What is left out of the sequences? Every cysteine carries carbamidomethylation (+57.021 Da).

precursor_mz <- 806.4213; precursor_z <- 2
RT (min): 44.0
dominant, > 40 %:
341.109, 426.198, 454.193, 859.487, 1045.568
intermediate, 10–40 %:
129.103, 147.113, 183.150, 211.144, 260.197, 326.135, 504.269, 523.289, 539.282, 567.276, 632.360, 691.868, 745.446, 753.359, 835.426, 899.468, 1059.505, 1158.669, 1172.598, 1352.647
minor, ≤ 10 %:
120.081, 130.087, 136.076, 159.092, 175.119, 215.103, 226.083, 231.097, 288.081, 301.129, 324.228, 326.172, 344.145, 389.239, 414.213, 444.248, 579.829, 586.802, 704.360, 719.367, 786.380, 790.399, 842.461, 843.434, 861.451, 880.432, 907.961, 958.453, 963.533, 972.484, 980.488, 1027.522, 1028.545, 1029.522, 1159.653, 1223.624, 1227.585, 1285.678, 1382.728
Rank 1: [-17.0265]-QNDLIWNIKDELK, very strong, 99%
Modifications: cyclisation to pyroglutamate on the N-terminus | Error: -1.5 ppm | Neutral mass: 1610.828 Da | Stretches of unproven order: Q1-N2
Annotated peaks:
129.103  y1-H2O
130.087  y1-NH3
147.113  y1
159.092  Imm-W
226.083  b2
260.197  y2
301.129  internal WN
341.109  b3
389.239  y3
414.213  internal IWN
426.198  a4
454.193  b4
504.269  y4
523.289  y8++
539.282  a5
567.276  b5
579.829  y9++
632.360  y5
745.446  y6
753.359  b6
842.461  y7-NH3
859.487  y7
980.488  b8
1028.545  y8-NH3
1045.568  y8
1352.647  b11

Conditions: This one is from Homo sapiens. Experimental condition: run type: fraction series; strain: Hep3B; material: cells; health: hepatocellular carcinoma; method: Q Exactive, data-dependent LC-MS/MS; fraction: fraction 6. Fragmented using HCD.